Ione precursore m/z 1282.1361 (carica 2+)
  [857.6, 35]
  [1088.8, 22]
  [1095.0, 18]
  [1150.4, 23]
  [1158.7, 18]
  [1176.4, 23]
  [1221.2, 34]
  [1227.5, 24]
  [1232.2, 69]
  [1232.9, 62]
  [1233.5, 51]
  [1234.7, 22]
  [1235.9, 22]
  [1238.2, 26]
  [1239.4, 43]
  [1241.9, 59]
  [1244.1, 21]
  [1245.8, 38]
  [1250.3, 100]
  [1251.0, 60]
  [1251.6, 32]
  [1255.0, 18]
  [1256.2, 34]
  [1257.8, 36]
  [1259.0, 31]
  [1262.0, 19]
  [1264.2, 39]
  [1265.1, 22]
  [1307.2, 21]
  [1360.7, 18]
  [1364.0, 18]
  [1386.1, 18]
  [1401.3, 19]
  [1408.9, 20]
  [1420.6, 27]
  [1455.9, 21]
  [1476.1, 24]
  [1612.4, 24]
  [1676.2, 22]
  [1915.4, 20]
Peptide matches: {"VINDEFGLAEGLM(+15.99)TTVHATTATQK": 0.90}
Elemental formula: C110H179N29O39S
Precursor mass error: -2.3 ppm
Bonds covered: 7 of 23
Observed mass: 2562.258 Da
Ions assigned:
857.6 → y8
1088.8 → b10
1158.7 → y11
1176.4 → y22 2+
1232.9 → y23 2+
1241.9 → b12-NH3
1476.1 → y14
1676.2 → y16
1915.4 → b18

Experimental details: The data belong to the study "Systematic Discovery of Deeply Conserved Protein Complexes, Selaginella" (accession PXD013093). The specimen is from Selaginella moellendorffii. Sample conditions: run type: fraction series; material: green tissue; extract: native protein extract, size exclusion chromatography; fraction: SEC fraction 23. Protein digestion was performed with trypsin. Source instrument: Orbitrap Fusion Lumos. Low-resolution MS/MS; allow 0.5 m/z on fragment masses.